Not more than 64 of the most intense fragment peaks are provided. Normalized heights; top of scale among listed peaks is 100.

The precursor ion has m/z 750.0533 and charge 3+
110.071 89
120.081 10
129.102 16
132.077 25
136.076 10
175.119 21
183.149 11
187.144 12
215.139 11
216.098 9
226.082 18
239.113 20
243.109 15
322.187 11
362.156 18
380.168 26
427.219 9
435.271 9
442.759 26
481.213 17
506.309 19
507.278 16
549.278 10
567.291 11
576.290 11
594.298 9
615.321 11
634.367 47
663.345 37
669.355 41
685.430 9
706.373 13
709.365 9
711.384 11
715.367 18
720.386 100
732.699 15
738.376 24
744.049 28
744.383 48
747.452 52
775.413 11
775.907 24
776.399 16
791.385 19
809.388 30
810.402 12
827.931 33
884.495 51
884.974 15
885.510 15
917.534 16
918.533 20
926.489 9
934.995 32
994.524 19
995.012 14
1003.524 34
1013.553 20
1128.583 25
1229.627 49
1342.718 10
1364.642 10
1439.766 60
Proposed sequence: NQHTLSQPLTDEHLQALFR, very strong
Molecular formula: C98H154N30O31
Monoisotopic mass: 2247.1396 Da
Error: -0.7 ppm
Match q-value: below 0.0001
Fragment matches:
m/z 110.07: H immonium
m/z 120.08: F immonium
m/z 175.12: y1
m/z 187.14: internal TL-CO
m/z 215.14: internal TL
m/z 216.10: internal SQ
m/z 226.08: b2-NH3
m/z 239.11: internal HT
m/z 243.11: b2
m/z 322.19: y2
m/z 362.16: b3-H2O
m/z 380.17: b3
m/z 427.22: internal PLTD
m/z 435.27: y3
m/z 442.76: y7^2
m/z 481.21: b4
m/z 506.31: y4
m/z 507.28: y8^2
m/z 576.29: b5-H2O
m/z 594.30: b5
m/z 615.32: y10^2
m/z 634.37: y5
m/z 663.35: y11-NH3^2
m/z 669.36: y17^3
m/z 711.38: y12-H2O^2
m/z 720.39: y12^2
m/z 744.05: parent-H2O^3
m/z 744.38: parent-NH3^3
m/z 747.45: y6
m/z 775.41: y13-H2O^2
m/z 775.91: y13-NH3^2
m/z 791.39: b7-H2O
m/z 809.39: b7
m/z 827.93: y14^2
m/z 926.49: y16-NH3^2
m/z 935.00: y16^2
m/z 994.52: y17-H2O^2
m/z 995.01: y17-NH3^2
m/z 1003.52: y17^2
m/z 1013.55: y8
m/z 1128.58: y9
m/z 1229.63: y10
m/z 1342.72: y11
m/z 1364.64: b12
m/z 1439.77: y12

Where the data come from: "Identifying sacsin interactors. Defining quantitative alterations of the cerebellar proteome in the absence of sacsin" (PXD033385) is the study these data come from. Organisms in this study: Homo sapiens and Mus musculus. Recorded for this sample: strain: C57BL/6; material: cerebellum; genotype: wild type; extract: whole tissue lysate (8 M urea); method: Orbitrap Exploris 480. enzyme=trypsin. Fragmented using HCD.